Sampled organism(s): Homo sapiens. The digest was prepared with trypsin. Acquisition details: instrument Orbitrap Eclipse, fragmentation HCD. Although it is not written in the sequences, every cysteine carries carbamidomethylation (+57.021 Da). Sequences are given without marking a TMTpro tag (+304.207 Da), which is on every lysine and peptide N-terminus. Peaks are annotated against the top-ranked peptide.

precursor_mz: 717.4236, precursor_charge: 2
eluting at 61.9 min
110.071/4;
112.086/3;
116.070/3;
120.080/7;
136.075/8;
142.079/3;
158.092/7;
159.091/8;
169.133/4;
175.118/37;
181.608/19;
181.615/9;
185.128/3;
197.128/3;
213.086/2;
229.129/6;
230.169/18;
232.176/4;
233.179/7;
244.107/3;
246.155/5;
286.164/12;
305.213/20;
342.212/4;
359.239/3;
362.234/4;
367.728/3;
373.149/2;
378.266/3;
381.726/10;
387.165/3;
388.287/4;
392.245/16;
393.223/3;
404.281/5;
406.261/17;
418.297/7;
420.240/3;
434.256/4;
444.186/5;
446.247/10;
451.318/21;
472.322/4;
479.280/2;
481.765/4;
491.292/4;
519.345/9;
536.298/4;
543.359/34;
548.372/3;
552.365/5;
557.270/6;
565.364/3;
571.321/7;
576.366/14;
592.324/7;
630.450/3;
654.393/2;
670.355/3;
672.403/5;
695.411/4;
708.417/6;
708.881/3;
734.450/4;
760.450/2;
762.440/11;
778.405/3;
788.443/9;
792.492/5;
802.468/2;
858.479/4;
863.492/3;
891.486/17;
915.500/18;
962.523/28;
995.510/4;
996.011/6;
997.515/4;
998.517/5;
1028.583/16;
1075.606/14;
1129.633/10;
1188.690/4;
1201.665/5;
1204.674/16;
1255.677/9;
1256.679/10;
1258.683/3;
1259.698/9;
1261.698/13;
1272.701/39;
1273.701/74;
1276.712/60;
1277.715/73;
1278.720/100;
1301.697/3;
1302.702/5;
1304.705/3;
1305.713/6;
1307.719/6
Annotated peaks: 175.118 [y1] | 246.155 [y2] | 359.239 [y3] | 472.322 [y4] | 543.359 [y5] | 672.403 [y6] | 858.479 [y7] | 915.500 [y8] | 1028.583 [y9] | 406.261 [b1] | 519.345 [b2] | 576.366 [b3] | 762.440 [b4] | 891.486 [b5] | 962.523 [b6] | 1075.606 [b7] | 1188.690 [b8] | 158.092 [y1-17] | 229.129 [y2-17] | 342.212 [y3-17] | 654.393 [y6-18] | 378.266 [a1] | 548.372 [a3] | 734.450 [a4] | 863.492 [a5] | 708.417 [prec-18^2] | 373.149 [int GWE] | 387.165 [int WEA] | 444.186 [int GWEA] | 112.086 [immonium R-17] | 159.091 [immonium W] | 305.213 [intact tag]
Call: TLGWEALLAR (very strong)
Modified residues: only the fixed ones
Monoisotopic mass: 1432.8363 Da
Explained intensity: 30%
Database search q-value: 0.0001
Taxon: Homo sapiens
Precursor neutral mass: 1432.833 Da
Stretches of unproven order: none